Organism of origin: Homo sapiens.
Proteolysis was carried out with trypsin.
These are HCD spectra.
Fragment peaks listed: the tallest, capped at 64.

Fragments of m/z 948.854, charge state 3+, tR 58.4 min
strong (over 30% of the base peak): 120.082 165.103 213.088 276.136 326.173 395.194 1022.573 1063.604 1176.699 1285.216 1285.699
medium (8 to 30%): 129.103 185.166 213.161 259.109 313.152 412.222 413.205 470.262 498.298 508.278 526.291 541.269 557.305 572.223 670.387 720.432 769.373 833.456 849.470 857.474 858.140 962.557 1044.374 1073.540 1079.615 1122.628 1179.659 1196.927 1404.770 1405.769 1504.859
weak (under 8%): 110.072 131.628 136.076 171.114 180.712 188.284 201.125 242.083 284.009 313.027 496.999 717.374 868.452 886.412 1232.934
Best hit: FQPDLSLPTN(deam)VQVEVITIESTKSGLK
Chance of being right: 0.55
Other possibilities: FQPDLSLPTNVQ(deam)VEVITIESTKSGLK (0.35)
Too few site-determining ions to place the modification firmly.
From protein: Gamma-parvin (PARVG, Q9HBI0)
Precursor neutral mass: 2843.540 Da
Assigned peaks for the first candidate: 720.432 -> y7, 849.470 -> y8, 962.557 -> y9, 1063.604 -> y10, 1176.699 -> y11, 1022.573 -> y19²⁺, 1122.628 -> y21²⁺, 1285.216 -> y24²⁺, 276.136 -> b2, 129.103 -> y1-H2O, 857.474 -> y16-NH3²⁺, 259.109 -> b2-NH3, 171.114 -> int(GL), 185.166 -> int(VI-CO), 201.125 -> int(LS), 213.088 -> int(PD), 213.161 -> int(VI), 326.173 -> int(PDL), 413.205 -> int(PDLS), 526.291 -> int(PDLSL), 541.269 -> int(PTN(deam)VQ), 120.082 -> immonium F